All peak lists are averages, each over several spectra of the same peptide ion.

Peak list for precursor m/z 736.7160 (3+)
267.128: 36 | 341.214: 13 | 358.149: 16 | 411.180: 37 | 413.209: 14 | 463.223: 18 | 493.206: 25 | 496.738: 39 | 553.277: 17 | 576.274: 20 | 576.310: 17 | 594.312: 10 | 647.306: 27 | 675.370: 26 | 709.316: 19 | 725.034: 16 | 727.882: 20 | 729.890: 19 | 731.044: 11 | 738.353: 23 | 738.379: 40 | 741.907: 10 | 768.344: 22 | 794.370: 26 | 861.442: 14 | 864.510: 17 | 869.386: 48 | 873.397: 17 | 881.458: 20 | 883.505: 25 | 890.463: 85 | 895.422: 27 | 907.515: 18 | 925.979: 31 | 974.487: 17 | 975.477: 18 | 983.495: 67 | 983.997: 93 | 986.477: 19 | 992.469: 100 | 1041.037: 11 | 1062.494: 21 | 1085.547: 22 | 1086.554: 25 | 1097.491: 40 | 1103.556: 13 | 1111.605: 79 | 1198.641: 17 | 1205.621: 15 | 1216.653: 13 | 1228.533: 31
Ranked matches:
1. ELDAPVEHIVLPTFAYEHK - near certain
Chemical formula: C103H154N24O30
Intensity explained: 57%
Backbone bonds with an ion: 11 of 18
Order taken from the database: E1-L2, P5-E7, H8-V10, E17-K19
Identified fragments: 992.469 = y8 | 983.997 = y17²⁺ M+1 | 890.463 = y15²⁺ | 983.495 = y17²⁺ | 496.738 = y8²⁺ | 411.180 = b4-H2O | 925.979 = y16²⁺ | 647.306 = y5 | 895.422 = y7 | 794.370 = y6 | 675.370 = int PVEHIV | 1086.554 = b10-H2O M+1 | 1085.547 = b10-H2O | 881.458 = y15-H2O²⁺ | 727.882 = y12²⁺ | 576.274 = y4 | 709.316 = int PTFAYE | 986.477 = b9-H2O | 463.223 = int PVEH | 576.310 = int PVEHI | 553.277 = y9²⁺ | 1198.641 = b11-H2O | 873.397 = b8-H2O | 413.209 = y3 | 1103.556 = b10

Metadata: The biological material was derived from Zea mays. Fragmentation = CID.